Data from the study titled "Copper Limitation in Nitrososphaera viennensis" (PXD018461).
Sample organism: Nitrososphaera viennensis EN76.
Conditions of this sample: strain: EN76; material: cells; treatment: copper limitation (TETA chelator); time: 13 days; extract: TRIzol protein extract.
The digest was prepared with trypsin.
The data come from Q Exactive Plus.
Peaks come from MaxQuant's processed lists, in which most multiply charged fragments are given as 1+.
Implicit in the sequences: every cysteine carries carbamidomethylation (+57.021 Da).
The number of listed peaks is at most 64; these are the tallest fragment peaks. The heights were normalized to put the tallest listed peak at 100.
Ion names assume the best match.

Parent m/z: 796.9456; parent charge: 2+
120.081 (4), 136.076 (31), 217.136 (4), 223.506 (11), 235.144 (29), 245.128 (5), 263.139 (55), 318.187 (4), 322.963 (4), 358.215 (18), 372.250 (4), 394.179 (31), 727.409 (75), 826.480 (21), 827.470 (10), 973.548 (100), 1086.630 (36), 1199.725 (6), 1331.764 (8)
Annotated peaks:
120.081 Imm-F
136.076 Imm-Y
235.144 a2
245.128 b2-H2O
263.139 b2
358.215 internal MLL
394.179 b3
727.409 y7
826.480 y8
973.548 y9
1086.630 y10
1199.725 y11
Proposed sequence: YVMLLFVPEGLVGR
Posterior probability: 0.90
Alternative assignments: none close
Modifications: none
Molecular formula: C76H121N17O18S
Mass error: -1.9 ppm
Explained intensity: 90%
Backbone bonds with an ion: 6 of 13
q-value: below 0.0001
Measured neutral mass: 1591.877 Da
Residues the ladder does not order: Y1-V2, P8-R14